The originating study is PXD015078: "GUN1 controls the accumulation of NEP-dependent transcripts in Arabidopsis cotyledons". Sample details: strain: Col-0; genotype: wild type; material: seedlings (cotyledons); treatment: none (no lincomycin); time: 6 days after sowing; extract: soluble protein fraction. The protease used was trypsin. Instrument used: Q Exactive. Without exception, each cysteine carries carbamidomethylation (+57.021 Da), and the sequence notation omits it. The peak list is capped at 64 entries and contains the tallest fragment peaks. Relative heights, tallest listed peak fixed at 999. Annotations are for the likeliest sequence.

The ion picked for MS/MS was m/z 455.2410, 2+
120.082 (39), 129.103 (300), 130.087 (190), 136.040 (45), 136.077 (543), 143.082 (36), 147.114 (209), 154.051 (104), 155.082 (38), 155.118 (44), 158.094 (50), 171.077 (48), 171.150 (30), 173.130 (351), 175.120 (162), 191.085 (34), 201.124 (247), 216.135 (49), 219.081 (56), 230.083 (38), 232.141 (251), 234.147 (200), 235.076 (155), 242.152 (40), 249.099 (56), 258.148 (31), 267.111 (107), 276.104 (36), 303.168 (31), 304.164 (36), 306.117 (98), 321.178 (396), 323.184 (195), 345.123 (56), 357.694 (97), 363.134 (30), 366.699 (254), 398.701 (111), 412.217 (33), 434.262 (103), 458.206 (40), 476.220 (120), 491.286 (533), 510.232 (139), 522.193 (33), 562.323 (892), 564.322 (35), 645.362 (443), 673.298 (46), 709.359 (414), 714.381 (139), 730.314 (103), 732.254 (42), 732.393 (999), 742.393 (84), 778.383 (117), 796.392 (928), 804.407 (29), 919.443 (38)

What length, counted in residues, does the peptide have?
A total of 9 residues.

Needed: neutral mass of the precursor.
908.467 Da, where the mass equals 2 times (m/z − 1.00728).

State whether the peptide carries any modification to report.
Yes, namely oxidation on M3.

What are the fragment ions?
y8-CH4SO+ (732.393); y8+ (796.392); y6+ (562.323); y5+ (491.286); y7-CH4SO+ (645.362); y7+ (709.359); y3+ (321.178); a2+ (173.130); y1-H2O+ (129.103); y8-CH4SO++ (366.699); b2+ (201.124); y1+ (147.114); y2+ (234.147); y1-NH3+ (130.087); internal-SM[+15.9949] (235.076); b5+ (476.220); y8-H2O+ (778.383); y8++ (398.701); y4+ (434.262); internal-M[+15.9949]A (219.081); y2-H2O+ (216.135); b5-H2O+ (458.206); internal-AGL (242.152); internal-M[+15.9949]AG (276.104); internal-M[+15.9949]A-CO (191.085); y3-H2O+ (303.168); internal-GLS (258.148); internal-SM[+15.9949]AG (363.134)

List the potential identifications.
ISM[+15.9949]AGLSSK
Probability: 0.99
Other candidates: n/a

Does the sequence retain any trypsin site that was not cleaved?
None were missed.

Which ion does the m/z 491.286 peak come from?
m/z 491.286 is identified as y5+, representing the last 5 residues (GLSSK), charge 1+.

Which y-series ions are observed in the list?
y1, y2, y3, y4, y5, y6, y7 and y8.